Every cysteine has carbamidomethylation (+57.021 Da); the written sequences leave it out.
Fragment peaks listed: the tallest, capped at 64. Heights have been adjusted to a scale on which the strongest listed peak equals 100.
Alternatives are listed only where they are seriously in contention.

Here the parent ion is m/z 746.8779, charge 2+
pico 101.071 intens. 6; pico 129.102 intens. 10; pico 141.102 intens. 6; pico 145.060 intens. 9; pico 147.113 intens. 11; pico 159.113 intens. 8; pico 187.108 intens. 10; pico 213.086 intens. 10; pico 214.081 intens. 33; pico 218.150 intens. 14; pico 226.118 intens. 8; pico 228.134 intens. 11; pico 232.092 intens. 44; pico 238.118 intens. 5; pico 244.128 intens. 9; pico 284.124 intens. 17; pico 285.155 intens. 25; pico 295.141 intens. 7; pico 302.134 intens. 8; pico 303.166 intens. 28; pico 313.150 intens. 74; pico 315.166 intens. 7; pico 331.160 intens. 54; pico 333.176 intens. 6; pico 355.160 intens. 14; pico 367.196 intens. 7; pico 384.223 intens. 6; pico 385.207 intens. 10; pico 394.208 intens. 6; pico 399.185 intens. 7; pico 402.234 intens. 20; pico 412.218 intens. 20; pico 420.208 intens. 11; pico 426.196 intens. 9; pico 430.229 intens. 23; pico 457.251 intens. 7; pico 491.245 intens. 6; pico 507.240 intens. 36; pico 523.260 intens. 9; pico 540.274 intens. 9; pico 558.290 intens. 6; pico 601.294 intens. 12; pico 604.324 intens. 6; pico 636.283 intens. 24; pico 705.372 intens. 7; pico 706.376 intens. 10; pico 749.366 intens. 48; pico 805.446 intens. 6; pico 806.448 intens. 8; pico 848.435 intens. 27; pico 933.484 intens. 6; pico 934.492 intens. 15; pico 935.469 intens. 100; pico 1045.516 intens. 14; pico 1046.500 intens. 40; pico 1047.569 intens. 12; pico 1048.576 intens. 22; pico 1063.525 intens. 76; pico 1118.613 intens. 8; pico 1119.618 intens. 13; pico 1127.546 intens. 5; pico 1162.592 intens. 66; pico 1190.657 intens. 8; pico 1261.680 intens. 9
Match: SGSVVQSVLESSDAK, probability 99%
Theoretical neutral mass: 1491.7417 Da; Precursor mass error: -0.3 ppm; From protein: RAF-like serine/threonine-protein kinase PRAF (PRAF, A0A2R6XIK6); Protein positions: 1246-1260; Organism: Marchantia polymorpha; Residues the ladder does not order: S1-G2
Interpreted peaks:
101.071  Imm-Q
129.102  y1-H2O
145.060  b2
147.113  y1
159.113  internal SV-CO
187.108  internal SV
214.081  b3-H2O
218.150  y2
226.118  internal GSV-H2O
228.134  internal VQ
232.092  b3
244.128  internal GSV
303.166  a4
313.150  b4-H2O
315.166  y3-H2O
331.160  b4
333.176  y3
402.234  a5
412.218  b5-H2O
420.208  y4
430.229  b5
507.240  y5
523.260  y10-H2O++
540.274  b6-H2O
558.290  b6
636.283  y6
749.366  y7
848.435  y8
935.469  y9
1045.516  y10-H2O
1046.500  y10-NH3
1063.525  y10
1162.592  y11
Likely interfering peptide: ETAAALEVTLQESK (2+, m/z 745.39): b3 302.134, y4 491.245, y6 705.372, y8 933.484

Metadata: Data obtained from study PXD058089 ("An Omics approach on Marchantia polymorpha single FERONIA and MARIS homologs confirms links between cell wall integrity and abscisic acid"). Species: Marchantia polymorpha. Sample details: run type: fraction series; material: thallus with rhizoids; pooled conditions: Tak-1, Tak-2, Mpfer-1, Mpmri-1; extract: strong cation exchange fractionation; fraction: SCX fraction 5. The protease here was trypsin. Mass spectrometer: Q Exactive Plus. Fragmentation method: HCD.